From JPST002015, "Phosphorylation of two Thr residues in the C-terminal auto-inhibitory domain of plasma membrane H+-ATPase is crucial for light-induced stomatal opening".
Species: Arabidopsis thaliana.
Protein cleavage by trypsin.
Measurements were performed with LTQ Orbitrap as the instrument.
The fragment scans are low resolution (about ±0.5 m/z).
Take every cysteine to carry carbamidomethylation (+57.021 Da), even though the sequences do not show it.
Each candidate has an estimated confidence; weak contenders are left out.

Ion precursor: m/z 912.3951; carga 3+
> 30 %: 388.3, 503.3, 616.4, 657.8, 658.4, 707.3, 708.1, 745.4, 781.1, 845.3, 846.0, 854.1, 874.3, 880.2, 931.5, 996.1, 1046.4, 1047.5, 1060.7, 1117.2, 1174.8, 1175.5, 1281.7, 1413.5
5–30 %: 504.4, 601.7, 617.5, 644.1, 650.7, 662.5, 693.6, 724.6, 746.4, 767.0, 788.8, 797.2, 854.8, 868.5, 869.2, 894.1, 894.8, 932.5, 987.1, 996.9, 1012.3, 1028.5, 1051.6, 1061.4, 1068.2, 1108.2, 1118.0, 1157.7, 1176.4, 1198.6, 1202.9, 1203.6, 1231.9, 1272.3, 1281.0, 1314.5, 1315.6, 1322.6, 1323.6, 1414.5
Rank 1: IPEPS(ph)VHSEEEVFEDGEEIDGGVR
Confidence in the match: 0.50
Could also be: IPEPSVHS(ph)EEEVFEDGEEIDGGVR (0.45)
These differ only in where the modification sits.
Precursor neutral mass: 2734.163 Da
Fragment assignments (first sequence):
b20++: 1174.8
b18++: 1060.7
y10+: 1046.4
b12++: 707.3
b19++: 1117.2
b17++: 996.1
y7+: 745.4
y11+: 1175.5
b14++: 845.3
y5+: 503.3
y9+: 931.5
y8+: 874.3
y6+: 616.4
b13++: 781.1
y4+: 388.3
precursor-H3PO4+++: 880.2
b15-H3PO4++: 854.1
b11++: 657.8
y10+ 13C: 1047.5
y12+: 1322.6
b23++: 1281.0
b22++ or b23-H3PO4++: 1231.9
y12+ 13C: 1323.6
y9+ 13C: 932.5
y11+ 13C: 1176.4
y7+ 13C: 746.4
y21++: 1198.6
b18-H2O++: 1051.6
b21++: 1202.9
b11+: 1314.5
b17-H2O++: 987.1
b15-H2O++: 894.1
b19-H2O++: 1108.2
b19-H3PO4++: 1068.2
y6+ 13C: 617.5
b11+ 13C: 1315.6
y10-H2O+ or a9+: 1028.5
y5+ 13C: 504.4